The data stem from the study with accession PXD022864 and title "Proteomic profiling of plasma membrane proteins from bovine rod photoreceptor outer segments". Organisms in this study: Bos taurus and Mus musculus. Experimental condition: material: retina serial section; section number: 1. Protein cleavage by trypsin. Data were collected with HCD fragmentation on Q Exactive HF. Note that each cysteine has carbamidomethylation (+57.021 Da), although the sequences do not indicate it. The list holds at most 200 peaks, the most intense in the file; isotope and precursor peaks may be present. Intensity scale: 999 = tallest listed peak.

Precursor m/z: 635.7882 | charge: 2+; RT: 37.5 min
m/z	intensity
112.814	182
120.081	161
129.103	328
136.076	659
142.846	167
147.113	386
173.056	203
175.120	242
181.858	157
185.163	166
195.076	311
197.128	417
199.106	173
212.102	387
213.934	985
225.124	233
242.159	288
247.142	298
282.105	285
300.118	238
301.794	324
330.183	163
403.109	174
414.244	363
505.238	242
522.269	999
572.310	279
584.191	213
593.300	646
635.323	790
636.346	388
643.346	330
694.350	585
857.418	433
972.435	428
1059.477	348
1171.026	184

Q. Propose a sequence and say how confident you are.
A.
1. NPSDYTAPYSR | 99%

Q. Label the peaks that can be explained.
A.
m/z 522.27: y4+
m/z 136.08: Imm-Y
m/z 593.30: y5+
m/z 694.35: y6+
m/z 857.42: y7+
m/z 972.44: y8+
m/z 212.10: b2+
m/z 1059.48: y9+
m/z 195.08: b2-NH3+
m/z 282.11: b3-NH3+
m/z 175.12: y1+
m/z 505.24: y4-NH3+
m/z 300.12: int. PSD

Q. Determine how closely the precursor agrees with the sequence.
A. With a calculated m/z of 635.7886, the error comes to -0.6 ppm.

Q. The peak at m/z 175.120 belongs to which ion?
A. The ion y1+ gives the peak at m/z 175.120; it corresponds to the last residue (R), charge 1+.

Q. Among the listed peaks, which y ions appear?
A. y1, y4, y5, y6, y7, y8 and y9.